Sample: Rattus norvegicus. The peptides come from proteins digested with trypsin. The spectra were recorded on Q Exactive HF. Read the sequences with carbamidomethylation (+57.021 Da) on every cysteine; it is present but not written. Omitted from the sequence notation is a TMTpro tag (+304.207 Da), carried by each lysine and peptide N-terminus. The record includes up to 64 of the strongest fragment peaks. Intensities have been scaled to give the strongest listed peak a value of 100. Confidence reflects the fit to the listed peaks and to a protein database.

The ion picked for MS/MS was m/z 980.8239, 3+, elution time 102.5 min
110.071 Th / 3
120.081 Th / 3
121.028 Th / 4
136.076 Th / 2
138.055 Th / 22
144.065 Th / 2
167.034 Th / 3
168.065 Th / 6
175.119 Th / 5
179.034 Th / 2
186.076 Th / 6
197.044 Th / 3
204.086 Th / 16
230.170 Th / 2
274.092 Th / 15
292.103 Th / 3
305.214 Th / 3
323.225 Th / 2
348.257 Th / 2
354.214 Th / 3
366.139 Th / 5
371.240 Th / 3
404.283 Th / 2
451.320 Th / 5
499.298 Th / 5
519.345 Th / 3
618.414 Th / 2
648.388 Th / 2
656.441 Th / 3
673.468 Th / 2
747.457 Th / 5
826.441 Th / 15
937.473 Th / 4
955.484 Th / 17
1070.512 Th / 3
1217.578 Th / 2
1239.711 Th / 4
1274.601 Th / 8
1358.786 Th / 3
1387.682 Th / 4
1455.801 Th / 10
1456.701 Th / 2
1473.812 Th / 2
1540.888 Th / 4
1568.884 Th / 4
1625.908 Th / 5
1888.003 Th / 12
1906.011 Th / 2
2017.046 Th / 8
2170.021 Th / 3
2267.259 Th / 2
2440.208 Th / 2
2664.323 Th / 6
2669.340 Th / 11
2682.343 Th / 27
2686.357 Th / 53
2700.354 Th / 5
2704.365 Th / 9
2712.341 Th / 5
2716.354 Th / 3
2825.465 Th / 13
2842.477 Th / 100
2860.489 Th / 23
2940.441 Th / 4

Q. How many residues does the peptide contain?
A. It contains 24 residues.

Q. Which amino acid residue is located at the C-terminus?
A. That is arginine (R).

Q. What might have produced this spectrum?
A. VLRPPGGGSNFS[Phospho]LGFDEPTEQPVR [98%]

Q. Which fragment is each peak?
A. {"immonium F": 120.081, "y1": 175.119, "intact tag": 305.214, "y3-NH3": 354.214, "y3": 371.240, "b1": 404.283, "y4": 499.298, "b3-NH3": 656.441, "b3": 673.468, "y7": 826.441, "y8-H2O": 937.473, "y8": 955.484, "y9": 1070.512, "y10": 1217.578, "b10": 1239.711, "y11": 1274.601, "y12": 1387.682, "b12-H3PO4": 1455.801, "y13-H3PO4": 1456.701, "b13-H3PO4": 1568.884, "b14-H3PO4": 1625.908, "b16-H3PO4": 1888.003, "b17-H3PO4": 2017.046, "y21-H3PO4": 2170.021, "precursor": 2940.441}